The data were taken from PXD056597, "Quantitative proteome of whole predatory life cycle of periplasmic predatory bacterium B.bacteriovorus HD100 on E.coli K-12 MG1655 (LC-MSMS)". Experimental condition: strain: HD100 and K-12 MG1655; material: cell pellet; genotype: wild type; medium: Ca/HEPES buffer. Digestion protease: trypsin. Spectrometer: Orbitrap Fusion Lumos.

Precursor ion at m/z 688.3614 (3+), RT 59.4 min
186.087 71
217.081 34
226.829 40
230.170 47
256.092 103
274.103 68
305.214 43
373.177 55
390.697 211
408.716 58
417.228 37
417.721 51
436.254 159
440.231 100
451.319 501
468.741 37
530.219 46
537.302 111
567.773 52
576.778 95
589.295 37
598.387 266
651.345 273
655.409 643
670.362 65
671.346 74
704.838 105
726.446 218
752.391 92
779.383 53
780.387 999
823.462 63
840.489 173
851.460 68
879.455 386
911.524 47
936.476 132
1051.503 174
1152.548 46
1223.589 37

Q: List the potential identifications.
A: [TMTpro]-MTNEVGDTANAGFK[TMTpro] - very strong

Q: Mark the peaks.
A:
mz,ion
186.09,int. AN
217.08,int. DT
256.09,int. GDT-H2O
274.10,int. GDT
305.21,tag ion
436.25,b1
451.32,y1
537.30,b2
598.39,y2
651.35,b3
655.41,y3
726.45,y4
752.39,a4
780.39,b4
823.46,y5-NH3
840.49,y5
851.46,a5
879.46,b5
911.52,y6
936.48,b6
1051.50,b7
1152.55,b8
1223.59,b9